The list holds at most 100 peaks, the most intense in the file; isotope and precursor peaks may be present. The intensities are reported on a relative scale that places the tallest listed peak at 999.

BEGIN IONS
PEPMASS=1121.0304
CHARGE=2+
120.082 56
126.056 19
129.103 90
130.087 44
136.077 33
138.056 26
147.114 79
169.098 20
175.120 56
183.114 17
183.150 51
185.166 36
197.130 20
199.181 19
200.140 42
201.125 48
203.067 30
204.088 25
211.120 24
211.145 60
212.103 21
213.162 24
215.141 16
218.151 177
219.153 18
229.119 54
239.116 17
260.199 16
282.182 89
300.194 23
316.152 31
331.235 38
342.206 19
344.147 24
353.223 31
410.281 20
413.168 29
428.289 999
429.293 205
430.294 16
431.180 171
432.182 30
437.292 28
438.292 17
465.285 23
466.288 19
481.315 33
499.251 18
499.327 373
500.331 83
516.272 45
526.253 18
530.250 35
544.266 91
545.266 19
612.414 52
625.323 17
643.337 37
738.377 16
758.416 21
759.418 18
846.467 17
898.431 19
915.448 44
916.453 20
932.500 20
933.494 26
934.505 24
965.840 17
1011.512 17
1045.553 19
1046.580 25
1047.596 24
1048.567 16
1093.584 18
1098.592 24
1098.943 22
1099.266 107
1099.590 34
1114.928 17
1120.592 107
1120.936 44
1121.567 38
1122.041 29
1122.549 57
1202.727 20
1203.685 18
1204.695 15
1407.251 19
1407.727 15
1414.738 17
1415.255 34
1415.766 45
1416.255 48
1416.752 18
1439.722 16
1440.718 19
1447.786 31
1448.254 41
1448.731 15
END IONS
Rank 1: SDLDIVSNASC[Carbamidomethyl]TTNC[Trioxidation]LAPLAK (85%)
Mods: carbamidomethylation on C11 and trioxidation on C15
Mass error: +7.2 ppm
Intensity explained: 67%
Bond coverage: 12 of 20
Precursor neutral mass: 2240.046 Da
Annotation:
ion	m/z
y1-H2O	129.103
y1-NH3	130.087
y1	147.114
int. AP	169.098
int. PL-CO	183.150
int. IV-CO	185.166
y2-H2O	200.140
y2-NH3	201.125
b2	203.067
int. PL	211.145
int. IV	213.162
y2	218.151
y2+i	219.153
int. DL	229.119
int. LAP	282.182
int. IVS	300.194
b3	316.152
y3	331.235
int. LDI	342.206
int. DLD	344.147
int. APLA	353.223
y4-H2O	410.281
b4-H2O	413.168
y4	428.289
y4+i	429.293
y4+2i	430.294
b4	431.180
b4+i	432.182
y5	499.327
y5+i	500.331
a5	516.272
b5-H2O	526.253
b5	544.266
b5+i	545.266
y6	612.414
b6-H2O	625.323
b6	643.337
b9-NH3	898.431
b9	915.448
b9+i	916.453

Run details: The sample is from Arabidopsis thaliana. Recorded for this sample: strain: Col-0; genotype: wild type; material: seedlings (cotyledons); treatment: lincomycin; time: 6 days after sowing; extract: soluble protein fraction. Protease: trypsin. Data acquired on Q Exactive.